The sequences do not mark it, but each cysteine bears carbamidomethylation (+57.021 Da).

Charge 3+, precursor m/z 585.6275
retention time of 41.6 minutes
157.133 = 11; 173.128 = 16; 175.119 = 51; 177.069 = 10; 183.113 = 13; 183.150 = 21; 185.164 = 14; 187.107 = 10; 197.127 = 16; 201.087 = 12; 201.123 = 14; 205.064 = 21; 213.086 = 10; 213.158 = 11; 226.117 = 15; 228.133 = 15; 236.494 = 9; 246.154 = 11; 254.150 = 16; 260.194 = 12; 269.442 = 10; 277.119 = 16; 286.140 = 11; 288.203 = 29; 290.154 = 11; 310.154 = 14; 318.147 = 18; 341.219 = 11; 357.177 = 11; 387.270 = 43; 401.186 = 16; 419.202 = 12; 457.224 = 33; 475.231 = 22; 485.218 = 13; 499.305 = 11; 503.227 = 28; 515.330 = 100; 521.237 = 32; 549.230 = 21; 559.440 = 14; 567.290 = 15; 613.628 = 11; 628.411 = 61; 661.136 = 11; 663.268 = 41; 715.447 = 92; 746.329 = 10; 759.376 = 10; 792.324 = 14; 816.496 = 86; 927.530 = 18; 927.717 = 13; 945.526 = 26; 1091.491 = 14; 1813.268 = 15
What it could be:
1. M[Oxidation]GLTEDFETSLQVLR	firm
Modifications: oxidation on M1 | Elemental formula: C75H123N19O27S | Monoisotopic mass: 1753.8557 Da | Matched intensity: 63% | Backbone bonds with an ion: 12 of 14 | Observed mass: 1753.861 Da | Order not shown by the fragments: M1-G2, E5-D6
Assignments: 173.128 (internal SL-CO); 175.119 (y1); 177.069 (a2); 183.113 (internal SL-H2O); 185.164 (internal VL-CO); 201.123 (internal SL); 205.064 (b2); 213.158 (internal VL); 228.133 (internal QV); 254.150 (b3-CH4SO); 277.119 (internal FE); 288.203 (y2); 290.154 (a3); 318.147 (b3); 341.219 (internal LQV); 387.270 (y3); 401.186 (b4-H2O); 419.202 (b4); 515.330 (y4); 628.411 (y5); 663.268 (b6); 715.447 (y6); 792.324 (b7-H2O); 816.496 (y7); 927.530 (y8-H2O); 945.526 (y8)

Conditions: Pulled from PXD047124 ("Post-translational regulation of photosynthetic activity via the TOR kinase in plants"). The sample was sourced from Nicotiana benthamiana. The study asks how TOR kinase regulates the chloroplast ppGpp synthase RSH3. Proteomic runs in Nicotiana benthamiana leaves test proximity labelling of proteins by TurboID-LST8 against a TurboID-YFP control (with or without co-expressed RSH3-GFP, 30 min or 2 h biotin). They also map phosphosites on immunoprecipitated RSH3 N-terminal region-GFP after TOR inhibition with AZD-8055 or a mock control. For digestion, trypsin was used. Acquisition details: instrument Q Exactive, fragmentation HCD.